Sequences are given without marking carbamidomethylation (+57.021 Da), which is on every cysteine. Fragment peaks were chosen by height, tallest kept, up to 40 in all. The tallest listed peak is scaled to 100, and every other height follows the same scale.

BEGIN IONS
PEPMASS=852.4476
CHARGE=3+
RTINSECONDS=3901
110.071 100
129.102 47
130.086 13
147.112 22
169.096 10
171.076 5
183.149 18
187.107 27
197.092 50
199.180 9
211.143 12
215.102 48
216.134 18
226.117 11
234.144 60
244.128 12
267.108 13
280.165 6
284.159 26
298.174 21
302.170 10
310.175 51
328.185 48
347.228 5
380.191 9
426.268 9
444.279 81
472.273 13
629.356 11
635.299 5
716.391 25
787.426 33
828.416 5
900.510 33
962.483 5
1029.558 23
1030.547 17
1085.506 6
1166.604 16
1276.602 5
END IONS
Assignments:
m/z 147.112: y1 +K
m/z 234.144: y2 +S
m/z 347.228: y3 +L
m/z 444.279: y4 +P
m/z 629.356: y7 +GGA
m/z 716.391: y8 +S
m/z 787.426: y9 +A
m/z 900.510: y10 +I
m/z 1029.558: y11 +E
m/z 1166.604: y12 +H
m/z 215.102: b2 +(+26.02)-ST
m/z 328.185: b3 +L
m/z 962.483: b8
m/z 828.416: b14^2
m/z 129.102: y1-H2O
m/z 130.086: y1-NH3
m/z 216.134: y2-H2O
m/z 426.268: y4-H2O
m/z 197.092: b2-H2O
m/z 310.175: b3-H2O
m/z 187.107: a2
m/z 169.096: int AP
m/z 183.149: int PL-CO
m/z 211.143: int PL
m/z 226.117: int GAP
m/z 244.128: int DK
m/z 267.108: int HE
m/z 280.165: int PLS-H2O
m/z 298.174: int PLS
m/z 380.191: int LHE
m/z 110.071: H immonium
Peptide call: (+26.02)-STLIDKYDLSNLHEIASGGAPLSK
Match probability: 90%
Calculated mass: 2554.3279 Da
Intensity explained: 90%

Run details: Peptides were produced with trypsin as the protease. MS2 spectra: HCD, acquired on Q Exactive.